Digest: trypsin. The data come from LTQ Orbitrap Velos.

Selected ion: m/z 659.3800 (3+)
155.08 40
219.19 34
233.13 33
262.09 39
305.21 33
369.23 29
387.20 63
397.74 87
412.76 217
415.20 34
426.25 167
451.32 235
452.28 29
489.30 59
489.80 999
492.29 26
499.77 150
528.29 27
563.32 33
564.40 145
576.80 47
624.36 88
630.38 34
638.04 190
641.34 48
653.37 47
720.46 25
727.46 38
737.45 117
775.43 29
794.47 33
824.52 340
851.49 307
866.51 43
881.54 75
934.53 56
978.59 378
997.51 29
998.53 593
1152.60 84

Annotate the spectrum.
* 155.08 = internal-PG
* 262.09 = internal-GGM(+15.99)
* 305.21 = intact tag
* 412.76 = y4(2+)
* 415.20 = internal-PGPY
* 451.32 = y1
* 452.28 = b1
* 489.80 = y6(2+)
* 563.32 = y7(2+)
* 564.40 = y2
* 624.36 = b3
* 638.04 = precursor-CH4SO(3+)
* 653.37 = precursor-H2O(3+)
* 727.46 = y3
* 737.45 = b4
* 794.47 = b5
* 824.52 = y4
* 851.49 = b6
* 881.54 = y5
* 934.53 = b7-CH4SO
* 978.59 = y6
* 998.53 = b7
* 1152.60 = b9

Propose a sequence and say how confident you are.
(+304.21)-FTALGGM(+15.99)PGPYIK(+304.21) [99%]

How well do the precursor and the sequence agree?
The m/z calculates to 659.3760, so the error is +6.0 ppm.